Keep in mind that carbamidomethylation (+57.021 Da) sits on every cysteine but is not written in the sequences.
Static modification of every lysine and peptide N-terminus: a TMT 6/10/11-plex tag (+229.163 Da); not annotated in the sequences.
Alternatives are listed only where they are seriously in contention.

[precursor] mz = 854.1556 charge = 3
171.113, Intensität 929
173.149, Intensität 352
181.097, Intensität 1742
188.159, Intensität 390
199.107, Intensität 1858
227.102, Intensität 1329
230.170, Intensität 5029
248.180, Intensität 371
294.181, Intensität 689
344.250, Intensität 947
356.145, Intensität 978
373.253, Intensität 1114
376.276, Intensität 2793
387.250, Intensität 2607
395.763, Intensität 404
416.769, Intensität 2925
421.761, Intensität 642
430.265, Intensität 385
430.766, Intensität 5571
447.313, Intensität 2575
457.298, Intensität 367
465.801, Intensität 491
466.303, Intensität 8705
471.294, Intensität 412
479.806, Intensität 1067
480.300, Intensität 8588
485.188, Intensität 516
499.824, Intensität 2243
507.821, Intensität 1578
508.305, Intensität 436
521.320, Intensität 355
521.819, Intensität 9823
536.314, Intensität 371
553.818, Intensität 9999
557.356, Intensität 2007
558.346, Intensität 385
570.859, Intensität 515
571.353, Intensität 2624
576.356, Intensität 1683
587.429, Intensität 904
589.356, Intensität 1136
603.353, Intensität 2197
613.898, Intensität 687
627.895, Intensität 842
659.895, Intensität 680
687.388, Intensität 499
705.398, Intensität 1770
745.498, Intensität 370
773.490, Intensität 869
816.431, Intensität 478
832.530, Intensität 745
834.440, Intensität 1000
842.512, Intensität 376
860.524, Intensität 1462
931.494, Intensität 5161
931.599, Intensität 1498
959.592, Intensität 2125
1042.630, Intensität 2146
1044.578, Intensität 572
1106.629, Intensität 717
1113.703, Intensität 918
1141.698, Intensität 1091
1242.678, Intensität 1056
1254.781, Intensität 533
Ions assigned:
| m/z | ion |
|---|---|
| 376.276 | y1 +K |
| 447.313 | y2 +A |
| 576.356 | y3 +E |
| 705.398 | y4 +E |
| 834.440 | y5 +E |
| 931.494 | y6 +P |
| 1044.578 | y7 +L |
| 1242.678 | y9 +PT |
| 587.429 | b1 +K |
| 773.490 | b3 +GE |
| 387.250 | b3++ |
| 860.524 | b4 +S |
| 430.766 | b4++ |
| 959.592 | b5 +V |
| 480.300 | b5++ |
| 1106.629 | b6 +M(+15.99) |
| 553.818 | b6++ |
| 603.353 | b7++ +V |
| 659.895 | b8++ +L |
| 558.346 | y3-H2O |
| 687.388 | y4-H2O |
| 816.431 | y5-H2O |
| 842.512 | b4-H2O |
| 421.761 | b4-H2O++ |
| 471.294 | b5-H2O++ |
| 1042.630 | b6-CH4SO |
| 1141.698 | b7-CH4SO |
| 1254.781 | b8-CH4SO |
| 745.498 | a3 |
| 832.530 | a4 |
| 931.599 | a5 |
| 171.113 | int PT-CO |
| 181.097 | int PT-H2O |
| 199.107 | int PT |
| 227.102 | int PE |
| 356.145 | int PEE |
| 485.188 | int PEEE |
| 230.170 | intact tag |
Possible sequences:
#1 KGESVM(+15.99)VLPTLPEEEAK | 99%
Mods: oxidation on M6
Chemical formula: C105[13C]12H197N22[15N]3O35S
Error: +0.4 ppm
Matched intensity: 64%
Backbone bonds with an ion: 14 of 16
Observed mass: 2559.445 Da

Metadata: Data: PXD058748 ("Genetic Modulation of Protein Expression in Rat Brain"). This sample is of Rattus norvegicus origin. Sample details: material: whole brain. The protease used was trypsin. Mass spectrometer Orbitrap Fusion, fragmentation HCD.